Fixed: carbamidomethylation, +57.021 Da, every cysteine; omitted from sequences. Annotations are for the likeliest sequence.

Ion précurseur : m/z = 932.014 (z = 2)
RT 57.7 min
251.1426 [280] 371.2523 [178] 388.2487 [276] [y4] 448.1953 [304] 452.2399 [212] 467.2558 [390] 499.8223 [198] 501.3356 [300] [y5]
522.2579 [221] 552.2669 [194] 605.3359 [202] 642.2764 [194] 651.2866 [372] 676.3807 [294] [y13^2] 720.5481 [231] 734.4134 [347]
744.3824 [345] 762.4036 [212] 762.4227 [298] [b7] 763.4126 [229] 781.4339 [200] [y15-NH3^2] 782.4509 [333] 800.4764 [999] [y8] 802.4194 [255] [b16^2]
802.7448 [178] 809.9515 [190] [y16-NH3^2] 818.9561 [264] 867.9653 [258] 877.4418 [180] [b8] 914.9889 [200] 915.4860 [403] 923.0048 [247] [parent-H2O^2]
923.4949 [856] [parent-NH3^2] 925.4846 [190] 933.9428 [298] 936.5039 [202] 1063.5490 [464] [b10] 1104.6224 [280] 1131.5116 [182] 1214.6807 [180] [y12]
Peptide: NLGLNHLDSVPTTLGALK
Probability: 0.85
Next best: other (confidence 0.15)
PTMs: none; Chemical formula: C82H139N23O26; Calculated monoisotopic mass: 1862.0262 Da; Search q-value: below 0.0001

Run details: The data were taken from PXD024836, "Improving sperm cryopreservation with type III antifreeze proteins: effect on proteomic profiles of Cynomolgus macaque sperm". Recorded for this sample: organism: Macaca fascicularis; material: sperm. Proteolysis was carried out with trypsin. Note that the instrument was timsTOF Pro.